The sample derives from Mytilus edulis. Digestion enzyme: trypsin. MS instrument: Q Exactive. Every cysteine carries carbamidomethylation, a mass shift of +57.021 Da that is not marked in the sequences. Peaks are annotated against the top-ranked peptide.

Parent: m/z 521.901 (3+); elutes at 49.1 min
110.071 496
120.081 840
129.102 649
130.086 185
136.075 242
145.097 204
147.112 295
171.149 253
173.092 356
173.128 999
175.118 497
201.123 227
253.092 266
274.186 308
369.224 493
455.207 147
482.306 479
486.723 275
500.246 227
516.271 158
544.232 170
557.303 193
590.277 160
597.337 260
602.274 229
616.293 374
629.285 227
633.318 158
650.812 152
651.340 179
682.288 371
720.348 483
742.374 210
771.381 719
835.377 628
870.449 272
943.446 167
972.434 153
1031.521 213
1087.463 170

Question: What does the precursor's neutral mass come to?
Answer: In daltons, 1562.681, from (m/z − 1.00728) × 3.

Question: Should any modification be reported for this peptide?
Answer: Nope.

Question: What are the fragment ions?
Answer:
ion	m/z
y1	175.118
y2	274.186
y5	633.318
y6	720.348
y7	835.377
y8	972.434
y8(2+)	486.723
y9	1087.463
y9(2+)	544.232
y11(2+)	682.288
b2	201.123
y5-NH3	616.293
a2	173.128
int. DH	253.092
imm(H)	110.071
imm(F)	120.081

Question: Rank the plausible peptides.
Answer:
  TVFEDHDSTEEVR - secure

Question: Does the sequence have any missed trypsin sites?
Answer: The peptide contains none.

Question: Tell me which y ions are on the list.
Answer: y1, y2, y5, y6, y7, y8, y9 and y11.

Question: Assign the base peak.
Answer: For m/z 173.128, the assignment is a2: the first 2 residues (TV), charge 1+, minus CO.

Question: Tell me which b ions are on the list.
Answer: b2.